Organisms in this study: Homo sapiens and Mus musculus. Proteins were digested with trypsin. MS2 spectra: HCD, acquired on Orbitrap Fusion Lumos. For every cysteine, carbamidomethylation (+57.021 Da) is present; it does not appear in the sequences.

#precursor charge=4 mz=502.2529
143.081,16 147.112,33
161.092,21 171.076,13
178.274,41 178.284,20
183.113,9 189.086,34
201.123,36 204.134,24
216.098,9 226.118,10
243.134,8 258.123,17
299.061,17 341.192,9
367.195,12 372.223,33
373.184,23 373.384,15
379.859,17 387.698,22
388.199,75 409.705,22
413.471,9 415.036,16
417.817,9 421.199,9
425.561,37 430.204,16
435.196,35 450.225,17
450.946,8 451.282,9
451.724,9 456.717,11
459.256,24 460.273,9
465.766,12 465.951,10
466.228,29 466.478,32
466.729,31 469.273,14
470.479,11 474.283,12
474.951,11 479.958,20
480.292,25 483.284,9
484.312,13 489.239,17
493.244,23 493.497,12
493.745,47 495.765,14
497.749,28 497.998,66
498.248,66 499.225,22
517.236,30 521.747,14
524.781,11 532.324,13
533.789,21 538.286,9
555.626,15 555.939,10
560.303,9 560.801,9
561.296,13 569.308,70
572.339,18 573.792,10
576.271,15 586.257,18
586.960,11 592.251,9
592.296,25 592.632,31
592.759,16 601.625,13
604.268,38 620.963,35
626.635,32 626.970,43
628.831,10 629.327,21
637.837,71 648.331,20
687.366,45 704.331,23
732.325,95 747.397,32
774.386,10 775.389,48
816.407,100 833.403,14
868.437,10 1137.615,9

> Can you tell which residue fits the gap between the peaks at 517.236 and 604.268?
Observed difference: 87.032. Matching residue: serine (S). Residue mass: 87.032.

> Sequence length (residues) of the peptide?
18 residues.

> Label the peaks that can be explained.
* 147.112 = y(1) +K
* 204.134 = y(2) +G
* 341.192 = y(3) +H
* 469.273 = y(8)²⁺
* 533.789 = y(9)²⁺ +E
* 1137.615 = y(10) +A
* 569.308 = y(10)²⁺
* 637.837 = y(11)²⁺ +H
* 425.561 = y(11)³⁺
* 430.204 = b(4)
* 517.236 = b(5) +S
* 604.268 = b(6) +S
* 732.325 = b(7) +Q
* 435.196 = b(8)²⁺ +H
* 592.251 = b(11)²⁺ +AEN
* 833.403 = b(15)²⁺
* 555.939 = b(15)³⁺
* 601.625 = b(16)³⁺ +H
* 524.781 = y(9)-H2O²⁺
* 560.303 = y(10)-H2O²⁺
* 560.801 = y(10)-NH3²⁺
* 628.831 = y(11)-H2O²⁺
* 629.327 = y(11)-NH3²⁺
* 499.225 = b(5)-H2O
* 586.257 = b(6)-H2O
* 489.239 = a(5)
* 576.271 = a(6)
* 704.331 = a(7)
* 497.749 = p-H2O⁴⁺
* 497.998 = p-NH3⁴⁺
* 498.248 = p-NH3⁴⁺+i

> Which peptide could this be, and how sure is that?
{"RDGTSSQHAENLVRNHGK": "99%"}
Probable co-eluting peptide: STEDLSPQK, charge 2, m/z 502.75; its peaks: b(2) 189.086, y(3) 372.223, y(4) 459.256, y(5) 572.339, y(6) 687.366, y(7) 816.407